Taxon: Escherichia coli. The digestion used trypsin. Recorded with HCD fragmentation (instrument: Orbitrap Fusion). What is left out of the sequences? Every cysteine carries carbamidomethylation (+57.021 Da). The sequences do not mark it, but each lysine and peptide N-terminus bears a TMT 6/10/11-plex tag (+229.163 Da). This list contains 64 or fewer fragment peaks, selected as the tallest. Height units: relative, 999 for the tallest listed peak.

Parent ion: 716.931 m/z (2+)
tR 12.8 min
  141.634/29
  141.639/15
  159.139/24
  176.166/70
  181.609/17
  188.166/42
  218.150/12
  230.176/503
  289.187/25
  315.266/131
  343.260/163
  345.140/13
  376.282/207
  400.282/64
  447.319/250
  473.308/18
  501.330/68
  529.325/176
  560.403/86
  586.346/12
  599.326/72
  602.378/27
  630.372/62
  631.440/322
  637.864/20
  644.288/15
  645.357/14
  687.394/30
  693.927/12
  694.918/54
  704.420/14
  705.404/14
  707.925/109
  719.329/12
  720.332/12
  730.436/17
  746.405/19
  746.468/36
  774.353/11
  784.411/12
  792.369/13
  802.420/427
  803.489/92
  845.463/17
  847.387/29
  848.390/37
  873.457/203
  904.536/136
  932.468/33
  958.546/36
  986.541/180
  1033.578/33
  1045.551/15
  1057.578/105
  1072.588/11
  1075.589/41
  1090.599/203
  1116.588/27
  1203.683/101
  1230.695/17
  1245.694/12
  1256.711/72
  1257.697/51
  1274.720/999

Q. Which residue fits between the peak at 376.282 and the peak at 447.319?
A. The residue matching the gap of 71.037 is alanine (A), residue mass 71.037.

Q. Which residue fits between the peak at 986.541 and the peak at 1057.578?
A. Measured gap 71.037 versus residue mass 71.037: a match to alanine (A).

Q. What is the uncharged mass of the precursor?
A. 1431.847 Da, which is the difference m/z − 1.00728 multiplied by 2.

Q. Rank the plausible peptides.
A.
1) LGETGDAIAK - very high

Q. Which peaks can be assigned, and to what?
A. {"a1": 315.266, "b1": 343.260, "y1": 376.282, "b2": 400.282, "y2": 447.319, "a3": 501.330, "b3": 529.325, "y3": 560.403, "a4": 602.378, "b4": 630.372, "y4": 631.440, "b5": 687.394, "p-H2O++": 707.925, "y5": 746.468, "b6-H2O": 784.411, "b6": 802.420, "y6": 803.489, "a7": 845.463, "b7": 873.457, "y7": 904.536, "a8": 958.546, "b8": 986.541, "y8": 1033.578, "b9": 1057.578, "y9-H2O": 1072.588, "y9": 1090.599}

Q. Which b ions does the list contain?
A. b1, b2, b3, b4, b5, b6, b7, b8 and b9.

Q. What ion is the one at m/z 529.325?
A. The peak at m/z 529.325 is the ion b3, which here means the first 3 residues (LGE), charge 1+.

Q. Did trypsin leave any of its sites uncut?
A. No missed cleavages.